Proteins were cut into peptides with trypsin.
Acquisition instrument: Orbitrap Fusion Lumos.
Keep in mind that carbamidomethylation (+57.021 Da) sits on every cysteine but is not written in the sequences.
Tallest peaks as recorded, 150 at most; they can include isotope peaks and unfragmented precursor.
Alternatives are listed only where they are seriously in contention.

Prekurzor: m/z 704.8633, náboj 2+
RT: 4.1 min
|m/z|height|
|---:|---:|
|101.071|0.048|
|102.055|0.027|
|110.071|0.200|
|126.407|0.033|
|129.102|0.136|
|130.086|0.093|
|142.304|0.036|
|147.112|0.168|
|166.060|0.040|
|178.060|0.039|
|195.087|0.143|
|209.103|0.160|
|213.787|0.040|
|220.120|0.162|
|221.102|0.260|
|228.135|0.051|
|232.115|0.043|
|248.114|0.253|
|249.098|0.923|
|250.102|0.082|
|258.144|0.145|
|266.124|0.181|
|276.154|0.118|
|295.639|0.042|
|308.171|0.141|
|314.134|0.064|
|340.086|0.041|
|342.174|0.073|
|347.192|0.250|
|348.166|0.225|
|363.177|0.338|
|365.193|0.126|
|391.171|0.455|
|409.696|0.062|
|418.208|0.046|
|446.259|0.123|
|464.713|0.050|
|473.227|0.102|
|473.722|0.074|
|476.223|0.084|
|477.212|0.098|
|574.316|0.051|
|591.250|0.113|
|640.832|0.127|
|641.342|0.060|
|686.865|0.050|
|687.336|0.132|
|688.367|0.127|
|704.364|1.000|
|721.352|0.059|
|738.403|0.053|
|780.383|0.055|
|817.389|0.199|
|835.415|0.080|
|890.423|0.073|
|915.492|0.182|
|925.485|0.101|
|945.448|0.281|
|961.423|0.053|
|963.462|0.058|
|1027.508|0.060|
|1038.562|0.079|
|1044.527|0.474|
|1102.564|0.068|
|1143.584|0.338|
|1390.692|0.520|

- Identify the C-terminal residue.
  K (lysine).

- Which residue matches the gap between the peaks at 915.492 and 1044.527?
  The separation is 129.035, consistent with glutamate (E) at residue mass 129.043.

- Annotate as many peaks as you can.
  147.112 (y1 +K), 276.154 (y2 +E), 347.192 (y3 +A), 446.259 (y4 +V), 574.316 (y5 +Q), 688.367 (y6 +N), 915.492 (y8 +NL), 1044.527 (y9 +E), 1143.584 (y10 +V), 640.832 (y11^2 +H), 266.124 (b2 +QH), 365.193 (b3 +V), 721.352 (b6 +ENL), 835.415 (b7 +N), 418.208 (b7^2), 963.462 (b8 +Q), 129.102 (y1-H2O), 130.086 (y1-NH3), 258.144 (y2-H2O), 1027.508 (y9-NH3), 248.114 (b2-H2O), 249.098 (b2-NH3), 348.166 (b3-NH3), 476.223 (b4-H2O), 477.212 (b4-NH3), 591.250 (b5-NH3), 817.389 (b7-H2O), 409.696 (b7-NH3^2), 945.448 (b8-H2O), 473.227 (b8-H2O^2), 473.722 (b8-NH3^2), 101.071 (a1), 228.135 (int. NL), 342.174 (int. NLN), 102.055 (immonium E), 110.071 (immonium H), 250.102 (b2-NH3 M+1)

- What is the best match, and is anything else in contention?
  {"QHVENLNQVAEK": "firm"}

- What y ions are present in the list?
  y1, y2, y3, y4, y5, y6, y8, y9, y10 and y11.

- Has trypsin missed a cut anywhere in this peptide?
  No.

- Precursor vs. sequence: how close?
  The calculated m/z comes out at 704.8626, for an error of +1.0 ppm.